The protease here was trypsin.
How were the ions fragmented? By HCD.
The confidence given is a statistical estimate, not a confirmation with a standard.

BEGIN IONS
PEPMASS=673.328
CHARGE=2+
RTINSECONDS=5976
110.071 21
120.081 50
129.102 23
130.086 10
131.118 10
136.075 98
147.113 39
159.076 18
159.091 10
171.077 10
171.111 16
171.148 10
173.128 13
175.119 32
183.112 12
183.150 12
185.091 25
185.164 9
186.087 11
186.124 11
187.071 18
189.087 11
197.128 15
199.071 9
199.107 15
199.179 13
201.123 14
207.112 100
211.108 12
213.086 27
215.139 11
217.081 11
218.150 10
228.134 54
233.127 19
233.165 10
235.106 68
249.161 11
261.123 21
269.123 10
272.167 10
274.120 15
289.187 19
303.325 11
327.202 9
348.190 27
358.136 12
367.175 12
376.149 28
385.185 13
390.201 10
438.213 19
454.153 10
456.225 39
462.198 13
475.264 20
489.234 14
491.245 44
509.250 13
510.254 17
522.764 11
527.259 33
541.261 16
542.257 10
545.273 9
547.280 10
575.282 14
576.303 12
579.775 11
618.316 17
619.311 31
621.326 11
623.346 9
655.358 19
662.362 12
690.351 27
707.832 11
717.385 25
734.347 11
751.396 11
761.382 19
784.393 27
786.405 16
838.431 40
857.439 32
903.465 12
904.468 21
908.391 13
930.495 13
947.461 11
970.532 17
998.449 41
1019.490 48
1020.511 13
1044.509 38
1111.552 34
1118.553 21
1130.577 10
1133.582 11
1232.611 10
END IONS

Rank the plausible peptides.
1. SFLC[+57.0215]SFITQDK, probability 99%

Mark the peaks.
207.112 -> a2; 235.106 -> b2; 120.081 -> Imm-F; 491.245 -> y4; 998.449 -> y8; 838.431 -> y7; 147.113 -> y1; 1111.552 -> y9; 348.190 -> b3; 129.102 -> y1-H2O; 751.396 -> y6; 547.280 -> y9-H2O++; 390.201 -> y3; 130.086 -> y1-NH3

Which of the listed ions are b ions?
b2 and b3.

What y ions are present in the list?
y1, y3, y4, y6, y7, y8 and y9.

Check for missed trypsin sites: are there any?
None present.